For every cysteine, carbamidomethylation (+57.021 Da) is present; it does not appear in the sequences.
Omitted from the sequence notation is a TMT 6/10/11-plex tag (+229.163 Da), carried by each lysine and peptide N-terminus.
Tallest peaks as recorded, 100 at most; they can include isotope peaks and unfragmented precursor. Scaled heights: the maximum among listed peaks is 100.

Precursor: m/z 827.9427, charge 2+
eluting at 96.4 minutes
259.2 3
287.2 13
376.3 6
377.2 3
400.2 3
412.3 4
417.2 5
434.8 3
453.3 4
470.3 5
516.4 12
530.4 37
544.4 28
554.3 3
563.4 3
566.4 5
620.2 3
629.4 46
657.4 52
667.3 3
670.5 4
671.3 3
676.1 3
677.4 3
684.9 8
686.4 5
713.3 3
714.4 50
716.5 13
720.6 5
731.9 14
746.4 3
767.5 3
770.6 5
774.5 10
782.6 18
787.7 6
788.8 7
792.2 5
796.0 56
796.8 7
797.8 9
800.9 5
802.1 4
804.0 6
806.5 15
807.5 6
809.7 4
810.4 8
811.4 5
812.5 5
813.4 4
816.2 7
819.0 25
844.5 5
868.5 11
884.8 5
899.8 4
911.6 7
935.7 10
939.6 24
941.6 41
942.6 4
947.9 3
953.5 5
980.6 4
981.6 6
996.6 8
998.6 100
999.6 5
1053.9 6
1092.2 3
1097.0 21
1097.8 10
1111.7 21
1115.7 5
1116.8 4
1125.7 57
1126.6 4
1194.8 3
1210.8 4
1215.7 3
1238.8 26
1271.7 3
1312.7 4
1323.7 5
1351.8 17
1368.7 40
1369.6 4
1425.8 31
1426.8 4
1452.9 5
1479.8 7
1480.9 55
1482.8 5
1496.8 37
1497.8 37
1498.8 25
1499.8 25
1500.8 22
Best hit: GPCIGPGAGEILER (confidence 99%)
Modified residues: only the fixed ones | Formula: C68[13C]4H120N19[15N]O22S | Monoisotopic mass: 1653.8711 Da | Precursor mass error: -0.2 ppm | Bond coverage: 13 of 13 | Protein match: Enkurin domain-containing protein 1 (ENKD1, Q9H0I2) | Observed mass: 1653.871 Da
Peak assignments:
259.2,a1
287.2,b1 or y2-NH3
417.2,y3
516.4,a3
530.4,y4
544.4,b3
629.4,a4
657.4,b4
684.9,y13 2+
686.4,a5
714.4,b5
716.5,y6
819.0,precursor-H2O 2+
844.5,y8
868.5,b7
911.6,a8
939.6,b8
941.6,y9
942.6,y9 isotope
980.6,y10-H2O
981.6,y10-NH3
996.6,b9
998.6,y10
999.6,y10 isotope
1111.7,y11
1125.7,b10
1126.6,b10 isotope
1210.8,a11
1238.8,b11
1271.7,y12
1351.8,b12
1368.7,y13
1369.6,y13 isotope
1452.9,a13
1480.9,b13

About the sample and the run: Origin (species): Homo sapiens. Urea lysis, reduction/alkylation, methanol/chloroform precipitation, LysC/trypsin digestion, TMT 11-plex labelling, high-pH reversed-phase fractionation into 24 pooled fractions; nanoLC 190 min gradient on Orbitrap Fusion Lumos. Conditions of this sample: run type: fraction series; strain: Jurkat; material: cells; health: T-cell acute lymphoblastic leukemia cell line; time: 4 hours; tmt channels: vehicle (DMSO) x3, ALV1 1 µM, ALV2 1 µM; fraction: 21. Peptides were generated by digestion with trypsin. For these measurements the instrument was Orbitrap Fusion Lumos and fragmentation was done by CID. Fragment tolerance: 0.5 m/z.